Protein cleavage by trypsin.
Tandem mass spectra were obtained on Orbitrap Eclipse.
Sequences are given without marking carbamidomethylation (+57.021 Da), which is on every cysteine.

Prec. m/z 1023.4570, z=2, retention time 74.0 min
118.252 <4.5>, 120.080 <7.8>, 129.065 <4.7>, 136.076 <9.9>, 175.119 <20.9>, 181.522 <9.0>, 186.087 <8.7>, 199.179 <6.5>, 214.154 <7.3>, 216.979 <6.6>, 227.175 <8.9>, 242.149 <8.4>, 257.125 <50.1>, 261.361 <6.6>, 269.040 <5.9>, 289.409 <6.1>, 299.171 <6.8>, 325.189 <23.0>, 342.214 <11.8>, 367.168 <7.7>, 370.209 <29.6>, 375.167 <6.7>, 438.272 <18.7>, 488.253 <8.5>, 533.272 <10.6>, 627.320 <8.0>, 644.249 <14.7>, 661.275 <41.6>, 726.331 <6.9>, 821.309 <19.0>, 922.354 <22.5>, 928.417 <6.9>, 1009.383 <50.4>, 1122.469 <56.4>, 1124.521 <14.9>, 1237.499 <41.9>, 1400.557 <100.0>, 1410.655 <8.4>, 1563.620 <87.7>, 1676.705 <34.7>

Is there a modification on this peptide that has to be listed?
Negative.

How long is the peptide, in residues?
The peptide is 17 residues long.

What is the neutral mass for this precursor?
Mass (neutral) 2044.899 Da, computed as (m/z − 1.00728) × 2.

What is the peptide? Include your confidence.
AGQLLYYDLSTCPNCDR [very high, 99%]

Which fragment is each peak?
{"1400.557": "y11", "1563.620": "y12", "1122.469": "y9", "1009.383": "y8", "257.125": "b3", "1237.499": "y10", "661.275": "y5", "1676.705": "y13", "370.209": "b4", "922.354": "y7", "175.119": "y1", "821.309": "y6", "644.249": "y5-NH3", "342.214": "a4", "136.076": "imm Y", "227.175": "internal LL", "186.087": "internal GQ", "242.149": "internal QL", "214.154": "internal QL-CO", "299.171": "internal GQL", "199.179": "internal LL-CO", "129.065": "b2"}

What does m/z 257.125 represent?
The signal at m/z 257.125 corresponds to b3, namely the first 3 residues (AGQ), charge 1+.

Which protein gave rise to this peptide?
Zinc finger PHD-type domain-containing protein (TGME49_271740, S8F4U4), residues 1384 to 1400.

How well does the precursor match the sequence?
Compared with the calculated m/z (1023.4564), the error amounts to +0.6 ppm.

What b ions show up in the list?
b2, b3 and b4.